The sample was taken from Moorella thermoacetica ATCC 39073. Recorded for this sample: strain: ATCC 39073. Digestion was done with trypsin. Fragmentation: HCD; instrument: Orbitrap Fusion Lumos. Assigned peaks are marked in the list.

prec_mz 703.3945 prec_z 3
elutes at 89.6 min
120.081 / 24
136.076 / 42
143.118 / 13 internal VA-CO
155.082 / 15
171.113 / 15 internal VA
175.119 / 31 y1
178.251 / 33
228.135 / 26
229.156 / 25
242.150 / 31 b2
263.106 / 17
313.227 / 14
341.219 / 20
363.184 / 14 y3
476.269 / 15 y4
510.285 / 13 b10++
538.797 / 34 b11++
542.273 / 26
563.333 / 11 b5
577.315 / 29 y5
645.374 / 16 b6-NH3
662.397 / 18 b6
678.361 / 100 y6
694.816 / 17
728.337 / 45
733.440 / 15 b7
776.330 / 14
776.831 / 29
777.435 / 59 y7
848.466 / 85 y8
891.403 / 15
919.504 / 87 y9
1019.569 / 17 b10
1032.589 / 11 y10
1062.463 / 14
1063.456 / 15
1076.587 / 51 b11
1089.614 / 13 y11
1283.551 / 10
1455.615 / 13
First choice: IQLAHVASAQGLAAVTTIMGR
Probability correct: 99%
PTMs: none
Calculated mass: 2107.1572 Da
Mass error: +2.1 ppm
Precursor neutral mass: 2107.162 Da
Order not fixed by the main ion series: I1-Q2, L3-H5, S8-Q10, M19-G20